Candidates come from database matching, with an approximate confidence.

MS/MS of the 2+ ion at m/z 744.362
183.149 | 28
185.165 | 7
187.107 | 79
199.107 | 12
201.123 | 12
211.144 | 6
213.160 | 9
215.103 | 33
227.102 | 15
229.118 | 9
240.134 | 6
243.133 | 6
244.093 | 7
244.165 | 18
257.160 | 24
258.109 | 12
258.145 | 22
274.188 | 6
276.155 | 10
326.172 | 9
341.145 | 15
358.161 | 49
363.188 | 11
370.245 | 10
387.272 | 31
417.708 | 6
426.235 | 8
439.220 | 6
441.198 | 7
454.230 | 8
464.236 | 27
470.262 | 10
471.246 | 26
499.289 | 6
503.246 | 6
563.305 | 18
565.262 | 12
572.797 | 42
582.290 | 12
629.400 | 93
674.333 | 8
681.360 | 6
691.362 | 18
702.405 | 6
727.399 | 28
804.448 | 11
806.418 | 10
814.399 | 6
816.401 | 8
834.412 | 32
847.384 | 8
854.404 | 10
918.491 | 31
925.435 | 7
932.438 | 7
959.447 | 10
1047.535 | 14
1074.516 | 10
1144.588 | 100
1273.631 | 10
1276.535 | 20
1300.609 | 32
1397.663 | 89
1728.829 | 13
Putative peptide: DVEPENLQVTSEK, probability 99%
Explained intensity: 41%
Source protein: Pre-mRNA-splicing helicase BRR2 (BRR2, P32639)
Location: 2078-2090
Stretches of unproven order: D1-V2, E12-K13
Assigned peaks:
276.155  y2 +EK
363.188  y3 +S
464.236  y4 +T
563.305  y5 +V
691.362  y6 +Q
804.448  y7 +L
918.491  y8 +N
1047.535  y9 +E
1144.588  y10 +P
572.797  y10++
1273.631  y11 +E
215.103  b2 +DV
441.198  b4 +EP
925.435  b8
258.145  y2-H2O
674.333  y6-NH3
187.107  a2
326.172  int. VEP
341.145  int. PEN
454.230  int. PENL
582.290  int. PENLQ
681.360  int. PENLQV

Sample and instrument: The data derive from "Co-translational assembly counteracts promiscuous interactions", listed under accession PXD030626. The sample was sourced from Saccharomyces cerevisiae. Strep-Tactin affinity pull-down eluates reduced (TCEP), alkylated (IAA), S-trap tryptic digestion, OASIS desalting; nano-LC C18 (50 cm) 90 min gradient, data-dependent HCD on Orbitrap Fusion Lumos. Recorded for this sample: material: affinity pull-down eluate. Cleaved with trypsin. Tandem mass spectra were obtained on Orbitrap Fusion Lumos. Where isotope peaks gave a fragment's charge, it was converted to its singly charged m/z.